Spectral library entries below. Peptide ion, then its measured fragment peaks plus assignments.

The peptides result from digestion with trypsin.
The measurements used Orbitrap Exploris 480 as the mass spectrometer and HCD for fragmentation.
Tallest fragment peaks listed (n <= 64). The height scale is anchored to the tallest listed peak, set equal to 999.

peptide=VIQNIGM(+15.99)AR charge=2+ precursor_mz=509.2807
```
- 101.071 205 (Q immonium)
- 102.055 236
- 110.071 128
- 120.081 584
- 129.066 99
- 129.102 994
- 130.087 91
- 136.076 571
- 147.113 173
- 169.133 94
- 175.119 358 (y1)
- 185.165 662 (a2)
- 199.071 89
- 200.139 97
- 213.160 175 (b2)
- 216.098 78
- 217.081 87
- 227.066 86
- 227.102 84
- 233.132 173
- 245.076 234
- 283.650 69
- 298.103 133
- 304.161 257
- 316.114 212
- 316.671 135
- 346.183 142
- 352.190 143
- 386.221 81
- 387.709 418
- 394.198 218
- 396.168 86
- 433.203 133
- 445.222 310
- 447.231 233
- 450.212 309 (y4)
- 461.217 88
- 471.330 123
- 476.768 106
- 500.738 999
- 504.241 625
- 563.297 113 (y5)
- 578.275 95
- 594.300 131
- 613.342 159 (y6-CH4SO)
- 632.336 450
- 637.342 84
- 677.340 308 (y6)
- 690.820 122
- 691.320 349
- 691.821 400
- 703.373 304
- 724.367 72
- 741.399 277 (y7-CH4SO)
- 755.412 81
- 756.414 189
- 764.856 157
- 765.356 237
- 774.410 204
- 788.373 102 (y7-NH3)
- 805.398 412 (y7)
- 814.391 81
- 814.890 107
- 858.402 72
```
Estimated confidence: 0.90
Other possibilities: VIQNIGMSR, probability 0.10

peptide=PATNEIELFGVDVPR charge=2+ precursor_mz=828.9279
```
- 128.961 46
- 141.102 113 (a2)
- 169.097 171 (b2)
- 175.119 62 (y1)
- 214.118 128
- 216.097 43
- 230.114 178
- 263.138 59
- 270.144 93 (b3)
- 272.171 125 (y2)
- 285.156 360
- 299.172 99
- 341.219 191
- 345.141 52 (int. TNE)
- 370.245 88
- 371.240 164 (y3)
- 372.160 122
- 384.233 80
- 385.218 65
- 398.239 246
- 457.266 43
- 459.274 53
- 486.271 56 (y4)
- 487.184 266
- 488.258 90
- 496.204 66 (b5-NH3)
- 513.230 194 (b5)
- 572.277 87
- 580.317 46
- 580.815 125
- 598.317 42 (a6)
- 600.266 54
- 626.313 90 (b6)
- 630.356 44
- 642.358 197 (y6)
- 745.402 42
- 755.355 69 (b7)
- 756.377 40
- 772.405 43 (y7-NH3)
- 789.425 225 (y7)
- 811.416 56
- 812.490 52
- 819.928 99 (precursor-H2O++)
- 820.428 141 (precursor-NH3++)
- 868.440 43 (b8)
- 873.449 47
- 902.510 175 (y8)
- 988.482 80
- 995.514 62
- 1031.552 349 (y9)
- 1059.515 158
- 1063.576 40
- 1085.579 59
- 1142.604 304
- 1144.631 245 (y10)
- 1159.622 424
- 1160.624 999
- 1172.598 57
- 1258.693 69
- 1259.691 198
- 1273.675 73 (y11)
- 1387.723 87 (y12)
- 1388.718 88 (y12 isotope)
- 1488.771 96 (y13)
```
Estimated confidence: 0.99

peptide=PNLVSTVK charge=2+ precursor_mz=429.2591
```
- 101.071 42
- 110.072 52
- 115.087 95
- 120.081 155
- 129.102 324 (y1-H2O)
- 130.086 263 (y1-NH3)
- 136.076 41
- 143.118 42
- 147.113 512 (y1)
- 167.081 138
- 169.133 46
- 175.119 62
- 183.149 110
- 184.108 173 (a2)
- 185.165 49 (int. LV-CO)
- 187.144 679
- 195.076 43 (b2-NH3)
- 197.128 45
- 200.139 48 (int. NL-CO)
- 208.953 82
- 211.144 49
- 212.103 771 (b2)
- 213.160 39 (int. LV)
- 215.139 141
- 217.133 96
- 228.136 64 (int. NL)
- 234.144 46
- 235.109 36
- 246.181 134 (y2)
- 270.147 69
- 280.164 84
- 325.187 236 (b3)
- 327.203 66 (int. NLV)
- 330.166 48
- 341.019 57
- 345.225 50
- 347.229 89 (y3)
- 359.028 156
- 373.198 730
- 379.235 210
- 383.230 43
- 407.231 49 (b4-NH3)
- 414.235 39 (int. NLVS)
- 420.747 198 (precursor-NH3++)
- 424.256 99 (b4)
- 434.261 489 (y4)
- 458.307 76
- 470.751 42
- 529.346 170
- 533.329 358 (y5)
- 534.340 59
- 561.303 86
- 576.313 62
- 577.303 36
- 579.322 36
- 594.330 71 (b6-H2O)
- 596.344 42
- 644.373 704
- 646.414 555 (y6)
- 648.335 384
- 743.433 139 (y7-NH3)
- 745.387 292
- 757.454 58
- 760.457 999 (y7)
```
Estimated confidence: 0.99

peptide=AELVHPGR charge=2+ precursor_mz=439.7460
```
- 102.055 200 (E immonium)
- 110.071 338 (H immonium)
- 120.081 36
- 129.102 255
- 130.065 52
- 130.086 55
- 132.081 66
- 136.076 775
- 147.112 89
- 155.081 89 (int. PG)
- 159.092 213
- 170.060 66
- 173.092 414 (a2)
- 175.119 142 (y1)
- 185.164 102 (int. LV-CO)
- 187.087 59
- 201.087 776 (b2)
- 207.113 269
- 213.160 35 (int. LV)
- 215.139 43 (int. EL-CO)
- 216.102 42
- 230.129 56
- 232.139 48 (y2)
- 233.629 482 (y4++)
- 234.127 60
- 235.106 58
- 237.134 73 (int. VH)
- 243.135 48 (int. EL)
- 244.129 39
- 258.121 60
- 283.164 135 (y5++)
- 286.175 52 (a3)
- 312.167 68 (y3-NH3)
- 314.171 504 (b3)
- 329.193 913 (y3)
- 339.706 297 (y6++)
- 350.218 75 (int. LVH)
- 385.242 39 (a4)
- 395.221 98
- 404.227 133 (y7++)
- 413.243 47 (b4)
- 441.697 71
- 442.240 44
- 448.241 55 (y4-H2O)
- 458.261 41
- 466.252 999 (y4)
- 473.272 58
- 503.328 47
- 522.304 91 (a5)
- 535.234 140
- 550.300 90 (b5)
- 565.321 590 (y5)
- 574.326 37
- 602.316 103
- 604.367 159
- 642.319 69
- 678.404 551 (y6)
- 717.452 54
- 753.356 40
- 771.363 113
- 807.449 40 (y7)
- 846.489 43
- 882.392 52
- 900.403 175
```
Estimated confidence: 0.99